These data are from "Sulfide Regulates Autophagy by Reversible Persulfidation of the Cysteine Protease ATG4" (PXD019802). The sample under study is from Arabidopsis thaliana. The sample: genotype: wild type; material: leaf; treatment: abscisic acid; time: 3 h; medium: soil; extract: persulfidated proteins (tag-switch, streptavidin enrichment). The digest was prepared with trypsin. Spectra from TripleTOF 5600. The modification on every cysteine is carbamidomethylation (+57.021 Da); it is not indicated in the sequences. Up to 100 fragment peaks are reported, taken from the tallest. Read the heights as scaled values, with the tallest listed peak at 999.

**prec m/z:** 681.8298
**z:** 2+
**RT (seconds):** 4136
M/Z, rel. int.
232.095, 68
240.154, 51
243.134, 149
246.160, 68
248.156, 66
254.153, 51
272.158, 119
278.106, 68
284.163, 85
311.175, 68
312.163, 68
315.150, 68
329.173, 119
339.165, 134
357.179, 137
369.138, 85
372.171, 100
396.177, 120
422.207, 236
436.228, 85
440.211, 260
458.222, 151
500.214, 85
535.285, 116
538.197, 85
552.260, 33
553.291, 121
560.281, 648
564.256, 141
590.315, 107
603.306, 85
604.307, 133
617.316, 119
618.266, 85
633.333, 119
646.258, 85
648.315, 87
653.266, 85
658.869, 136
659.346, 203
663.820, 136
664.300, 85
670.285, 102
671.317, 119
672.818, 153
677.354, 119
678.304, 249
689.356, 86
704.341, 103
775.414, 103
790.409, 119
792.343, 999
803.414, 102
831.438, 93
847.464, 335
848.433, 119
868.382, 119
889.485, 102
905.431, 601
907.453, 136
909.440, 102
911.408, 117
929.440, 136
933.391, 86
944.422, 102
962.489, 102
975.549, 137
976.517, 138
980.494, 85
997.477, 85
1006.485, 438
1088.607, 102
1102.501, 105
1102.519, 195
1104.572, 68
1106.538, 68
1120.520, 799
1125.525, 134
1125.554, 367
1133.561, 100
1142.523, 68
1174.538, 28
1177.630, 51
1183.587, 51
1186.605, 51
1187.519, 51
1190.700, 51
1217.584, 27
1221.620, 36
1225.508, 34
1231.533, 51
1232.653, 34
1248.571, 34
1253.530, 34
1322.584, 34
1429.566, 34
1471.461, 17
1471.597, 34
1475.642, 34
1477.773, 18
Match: EINTLNDWETK - 0.99
Calculated monoisotopic mass: 1361.6463 Da
Residues whose order the peaks leave open: D7-E9, T10-K11
Peak annotations: 243.13 b2; 248.16 y2; 339.17 b3-H2O; 357.18 b3; 440.21 b4-H2O; 458.22 b4; 552.26 y9-NH3²⁺; 553.29 b5-H2O; 617.32 y10²⁺; 672.82 precursor-H2O²⁺; 678.30 y5; 792.34 y6; 905.43 y7; 1006.49 y8; 1102.52 y9-H2O; 1120.52 y9